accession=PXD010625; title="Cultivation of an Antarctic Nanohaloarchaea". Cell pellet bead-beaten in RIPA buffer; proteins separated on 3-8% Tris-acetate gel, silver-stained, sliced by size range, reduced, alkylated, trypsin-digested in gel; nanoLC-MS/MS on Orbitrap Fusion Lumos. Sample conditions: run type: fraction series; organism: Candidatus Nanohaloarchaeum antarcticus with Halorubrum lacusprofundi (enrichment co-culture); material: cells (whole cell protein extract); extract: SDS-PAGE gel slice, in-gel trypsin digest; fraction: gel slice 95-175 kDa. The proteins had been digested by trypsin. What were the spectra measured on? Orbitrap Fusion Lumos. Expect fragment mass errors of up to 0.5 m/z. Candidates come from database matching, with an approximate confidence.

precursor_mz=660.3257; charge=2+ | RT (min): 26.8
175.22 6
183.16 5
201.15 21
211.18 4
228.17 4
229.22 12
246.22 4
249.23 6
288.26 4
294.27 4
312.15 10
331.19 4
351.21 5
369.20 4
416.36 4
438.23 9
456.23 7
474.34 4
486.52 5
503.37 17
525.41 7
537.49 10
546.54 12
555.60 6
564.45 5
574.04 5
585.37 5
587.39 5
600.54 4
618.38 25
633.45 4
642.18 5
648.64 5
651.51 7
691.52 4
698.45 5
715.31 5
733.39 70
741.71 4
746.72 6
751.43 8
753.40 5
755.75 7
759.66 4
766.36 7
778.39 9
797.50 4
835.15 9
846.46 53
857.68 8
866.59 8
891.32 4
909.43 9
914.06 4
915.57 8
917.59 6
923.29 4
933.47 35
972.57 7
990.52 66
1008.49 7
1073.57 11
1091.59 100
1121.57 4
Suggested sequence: EVTGSLDDSQLR
Probability: 99%
Other candidates: none close
Elemental formula: C53H90N16O23
Precursor mass error: +0.3 ppm
Matched intensity: 69%
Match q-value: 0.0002
Neutral mass: 1318.637 Da
Matched peaks:
175.22 6 y1
183.16 5 unknown
201.15 21 a2
211.18 4 b2-H2O
228.17 4 unknown
229.22 12 b2
246.22 4 unknown
249.23 6 unknown
288.26 4 y2
294.27 4 unknown
312.15 10 b3-H2O
331.19 4 unknown
351.21 5 unknown
369.20 4 b4-H2O
416.36 4 y3
438.23 9 unknown
456.23 7 b5-H2O
474.34 4 b5
486.52 5 unknown
503.37 17 y4
525.41 7 unknown
537.49 10 y10-H2O(2+)
546.54 12 y10(2+)
555.60 6 unknown
564.45 5 unknown
574.04 5 unknown
585.37 5 unknown
587.39 5 b6
600.54 4 unknown
618.38 25 y5
633.45 4 unknown
642.18 5 unknown
648.64 5 unknown
651.51 7 unknown
691.52 4 unknown
698.45 5 unknown
715.31 5 y6-H2O
733.39 70 y6
741.71 4 unknown
746.72 6 unknown
751.43 8 unknown
753.40 5 unknown
755.75 7 unknown
759.66 4 unknown
766.36 7 unknown
778.39 9 unknown
797.50 4 unknown
835.15 9 unknown
846.46 53 y7
857.68 8 unknown
866.59 8 unknown
891.32 4 unknown
909.43 9 unknown
914.06 4 unknown
915.57 8 y8-H2O
917.59 6 unknown
923.29 4 unknown
933.47 35 y8
972.57 7 y9-H2O
990.52 66 y9
1008.49 7 unknown
1073.57 11 y10-H2O
1091.59 100 y10
1121.57 4 unknown